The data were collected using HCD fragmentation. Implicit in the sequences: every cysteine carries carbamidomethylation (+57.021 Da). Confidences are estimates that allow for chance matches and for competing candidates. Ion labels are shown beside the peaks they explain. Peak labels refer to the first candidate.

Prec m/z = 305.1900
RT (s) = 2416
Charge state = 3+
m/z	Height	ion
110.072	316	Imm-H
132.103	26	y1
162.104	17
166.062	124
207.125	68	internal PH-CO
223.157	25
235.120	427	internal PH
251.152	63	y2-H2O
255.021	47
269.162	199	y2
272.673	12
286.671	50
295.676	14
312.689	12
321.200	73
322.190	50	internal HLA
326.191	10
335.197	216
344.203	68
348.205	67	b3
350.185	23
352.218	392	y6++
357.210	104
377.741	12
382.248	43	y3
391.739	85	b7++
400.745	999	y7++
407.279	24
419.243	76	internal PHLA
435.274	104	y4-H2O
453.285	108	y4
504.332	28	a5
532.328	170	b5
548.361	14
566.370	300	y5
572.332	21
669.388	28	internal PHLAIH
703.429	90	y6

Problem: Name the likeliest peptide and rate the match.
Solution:
#1 IPHLAIHL | 90%

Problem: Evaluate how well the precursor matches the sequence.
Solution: Calculated m/z 305.1921 implies an error of -6.9 ppm.

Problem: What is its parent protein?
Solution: Aspartyl aminopeptidase (DNPEP, Q9ULA0), residues 174 to 181 (not unique: other genes encoding it, 1).

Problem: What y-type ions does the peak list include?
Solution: y1, y2, y3, y4, y5, y6 and y7.

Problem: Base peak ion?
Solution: The peak at m/z 400.745 is assigned to y7++, which represents the last 7 residues (PHLAIHL), charge 2+.